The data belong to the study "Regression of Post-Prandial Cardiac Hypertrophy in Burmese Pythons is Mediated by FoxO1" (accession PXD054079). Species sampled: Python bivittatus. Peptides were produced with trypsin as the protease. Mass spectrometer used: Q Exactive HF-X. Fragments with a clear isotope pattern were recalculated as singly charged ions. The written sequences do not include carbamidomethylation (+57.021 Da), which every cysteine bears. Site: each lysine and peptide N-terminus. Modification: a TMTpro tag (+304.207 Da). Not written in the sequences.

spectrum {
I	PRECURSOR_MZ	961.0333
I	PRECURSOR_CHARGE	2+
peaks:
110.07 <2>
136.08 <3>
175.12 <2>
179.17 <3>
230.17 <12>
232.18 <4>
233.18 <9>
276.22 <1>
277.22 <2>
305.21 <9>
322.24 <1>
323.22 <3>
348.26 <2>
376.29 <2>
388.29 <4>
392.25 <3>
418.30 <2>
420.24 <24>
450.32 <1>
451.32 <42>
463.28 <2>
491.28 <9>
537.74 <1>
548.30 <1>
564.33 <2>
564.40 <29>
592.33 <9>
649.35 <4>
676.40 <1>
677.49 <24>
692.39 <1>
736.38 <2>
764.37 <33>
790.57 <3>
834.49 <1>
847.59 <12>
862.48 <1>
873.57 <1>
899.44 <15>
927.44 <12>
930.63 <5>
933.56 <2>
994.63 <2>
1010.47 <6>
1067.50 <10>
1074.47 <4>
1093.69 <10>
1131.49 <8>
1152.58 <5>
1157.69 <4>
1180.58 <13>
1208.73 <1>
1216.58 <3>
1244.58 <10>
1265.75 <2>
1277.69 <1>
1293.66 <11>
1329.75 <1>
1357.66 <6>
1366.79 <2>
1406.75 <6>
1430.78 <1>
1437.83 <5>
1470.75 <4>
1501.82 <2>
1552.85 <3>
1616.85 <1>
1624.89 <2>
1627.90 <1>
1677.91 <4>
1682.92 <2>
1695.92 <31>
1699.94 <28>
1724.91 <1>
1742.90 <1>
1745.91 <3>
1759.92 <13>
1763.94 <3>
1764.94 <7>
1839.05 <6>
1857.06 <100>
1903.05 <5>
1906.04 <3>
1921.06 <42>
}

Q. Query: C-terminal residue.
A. K, that is, lysine.

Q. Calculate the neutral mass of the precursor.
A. That works out to 1920.052 Da: (m/z − 1.00728) × 2.

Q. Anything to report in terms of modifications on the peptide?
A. Yes, this peptide carries oxidation on M7.

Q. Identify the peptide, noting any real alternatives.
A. DATGDYM[Oxidation]GIILK
Conf.: 99%
Competing matches: none in contention

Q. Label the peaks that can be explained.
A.
- y1, 451.32
- y2, 564.40
- y3, 677.49
- y4, 790.57
- y5, 847.59
- y6, 994.63
- y7, 1157.69
- y9, 1329.75
- y10, 1430.78
- y11, 1501.82
- b1, 420.24
- b2, 491.28
- b3, 592.33
- b4, 649.35
- b5, 764.37
- b6, 927.44
- b7, 1074.47
- b8, 1131.49
- b9, 1244.58
- b10, 1357.66
- b11, 1470.75
- y6-CH4SO, 930.63
- y7-CH4SO, 1093.69
- y10-CH4SO, 1366.79
- y11-CH4SO, 1437.83
- b7-CH4SO, 1010.47
- b8-CH4SO, 1067.50
- b9-CH4SO, 1180.58
- b10-CH4SO, 1293.66
- b11-CH4SO, 1406.75
- a1, 392.25
- a2, 463.28
- a3, 564.33
- a5, 736.38
- a6, 899.44
- a9, 1216.58
- p, 1921.06
- imm. Y, 136.08
- intact tag, 305.21